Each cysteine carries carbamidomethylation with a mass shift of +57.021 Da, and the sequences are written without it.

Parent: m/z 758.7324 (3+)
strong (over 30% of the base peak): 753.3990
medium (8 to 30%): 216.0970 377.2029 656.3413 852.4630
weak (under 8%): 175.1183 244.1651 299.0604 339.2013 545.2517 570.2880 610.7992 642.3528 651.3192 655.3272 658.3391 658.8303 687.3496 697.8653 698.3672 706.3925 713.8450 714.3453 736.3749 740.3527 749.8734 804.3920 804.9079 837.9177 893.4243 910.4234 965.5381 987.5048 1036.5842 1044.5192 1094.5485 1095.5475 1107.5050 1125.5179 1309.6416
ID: SQPLQDAPNSSLALVPPQQQR
How sure: fairly high, 90%
Elemental formula: C97H160N30O33
Monoisotopic mass: 2273.1764 Da
Mass error: -0.5 ppm
Intensity explained: 63%
Cleavages seen: 9 of 20
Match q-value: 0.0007
Residues whose order the peaks leave open: S1-Q2, P3-A7, P8-S11, P17-Q20
Interpreted peaks: 175.12 is y1+, 216.10 is b2+, 339.20 is int(QPL), 377.20 is y6++, 570.29 is int(PNSSLA), 656.34 is y5+, 736.37 is y6-NH3+, 740.35 is b7+, 753.40 is y6+, 852.46 is y7+, 965.54 is y8+, 1036.58 is y9+, 1107.51 is b11-H2O+, 1125.52 is b11+, 1309.64 is b13+

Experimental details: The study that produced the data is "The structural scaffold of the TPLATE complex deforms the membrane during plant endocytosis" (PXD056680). The sample material stems from Arabidopsis thaliana. Peptides were produced with trypsin as the protease.